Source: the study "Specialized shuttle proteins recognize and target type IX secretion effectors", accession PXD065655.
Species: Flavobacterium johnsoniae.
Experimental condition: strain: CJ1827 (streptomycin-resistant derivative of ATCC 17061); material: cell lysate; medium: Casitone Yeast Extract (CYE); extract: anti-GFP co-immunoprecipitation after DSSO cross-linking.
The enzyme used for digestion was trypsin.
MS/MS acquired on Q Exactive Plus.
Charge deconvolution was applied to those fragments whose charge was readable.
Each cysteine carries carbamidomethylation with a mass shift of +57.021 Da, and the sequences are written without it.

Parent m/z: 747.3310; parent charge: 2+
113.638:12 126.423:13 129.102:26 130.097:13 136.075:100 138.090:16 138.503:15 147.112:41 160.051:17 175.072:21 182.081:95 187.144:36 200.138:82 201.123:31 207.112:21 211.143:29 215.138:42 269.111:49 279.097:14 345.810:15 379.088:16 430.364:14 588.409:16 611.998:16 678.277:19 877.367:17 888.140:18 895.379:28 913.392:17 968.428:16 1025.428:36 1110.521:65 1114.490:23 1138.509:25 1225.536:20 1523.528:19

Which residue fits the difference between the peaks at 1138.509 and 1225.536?
The residue mass of serine (S) is 87.032, which matches the gap of 87.027.

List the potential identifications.
YDENRPYSISSY
Confidence: confident, 99%

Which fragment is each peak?
136.075 is imm Y, 182.081 is y1, 1110.521 is a9, 269.111 is y2, 1025.428 is b8, 1138.509 is b9, 1225.536 is b10, 678.277 is b5, 279.097 is b2

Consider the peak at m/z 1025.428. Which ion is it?
m/z 1025.428, ion b8, the first 8 residues (YDENRPYS), charge 1+.